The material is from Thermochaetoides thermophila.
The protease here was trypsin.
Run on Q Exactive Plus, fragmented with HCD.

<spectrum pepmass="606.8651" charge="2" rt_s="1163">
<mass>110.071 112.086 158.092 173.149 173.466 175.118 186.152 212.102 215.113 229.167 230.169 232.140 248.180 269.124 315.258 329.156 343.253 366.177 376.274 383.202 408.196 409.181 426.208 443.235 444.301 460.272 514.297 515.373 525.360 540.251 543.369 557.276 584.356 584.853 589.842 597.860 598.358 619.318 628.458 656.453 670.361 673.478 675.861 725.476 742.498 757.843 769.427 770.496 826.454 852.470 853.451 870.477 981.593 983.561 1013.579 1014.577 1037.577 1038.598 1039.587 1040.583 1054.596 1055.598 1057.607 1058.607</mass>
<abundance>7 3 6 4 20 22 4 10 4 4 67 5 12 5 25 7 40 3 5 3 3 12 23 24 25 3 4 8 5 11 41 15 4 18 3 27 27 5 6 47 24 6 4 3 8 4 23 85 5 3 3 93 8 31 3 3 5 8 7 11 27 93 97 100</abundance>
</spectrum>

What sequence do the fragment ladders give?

The precursor at m/z 606.8651 with charge 2+ has a neutral mass of 1211.716 Da.

Beginning at water plus a proton (19.018), read the y ions from the C-terminus:
y1 175.118: +156.100 = R
y2 232.140: +57.022 = G
y4 443.235: +211.095 = tentatively N + P, order unknown
y5 557.276: +114.041 = N
y6 670.361: +113.085 = L/I
y7 769.427: +99.066 = V
y8 870.477: +101.050 = T
MH+ - last y ion: 342.25 = L/I with the terminal +229.16

b series (read from the N-terminus; start 1.007, a proton):
b1 343.253: +342.246 = L/I with the terminal +229.16
b2 444.301: +101.048 = T
b3 543.369: +99.068 = V
b4 656.453: +113.084 = L/I
b5 770.496: +114.043 = N
b7 981.593: +211.097 = tentatively N + P, order unknown
Delta (MH+ - H2O - last b): 213.12 = tentatively G + R, or N + V, order unknown

What the steps support is [+229.1629]-LTVLN<211.097>GR; they leave the rest open. I and L are not distinguished.

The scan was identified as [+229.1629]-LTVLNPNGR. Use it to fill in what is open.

PN accounts for the 211.097 gap (calc. 211.096).
The whole peptide comes to 1211.719 Da, against 1211.716 measured.

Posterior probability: 99%
Peak annotations: [(112.09, "immonium R-NH3"), (158.09, "y1-NH3"), (175.12, "y1"), (212.10, "int(NP)"), (215.11, "y2-NH3"), (230.17, "tag ion"), (232.14, "y2"), (269.12, "int(PNG)"), (315.26, "a1"), (329.16, "y3-NH3"), (343.25, "b1"), (426.21, "y4-NH3"), (443.24, "y4"), (444.30, "b2"), (515.37, "a3"), (525.36, "b3-H2O"), (540.25, "y5-NH3"), (543.37, "b3"), (557.28, "y5"), (597.86, "parent-H2O 2+"), (598.36, "parent-H2O 2+ 13C"), (628.46, "a4"), (656.45, "b4"), (670.36, "y6"), (742.50, "a5"), (769.43, "y7"), (770.50, "b5"), (852.47, "y8-H2O"), (853.45, "y8-NH3"), (870.48, "y8"), (981.59, "b7")]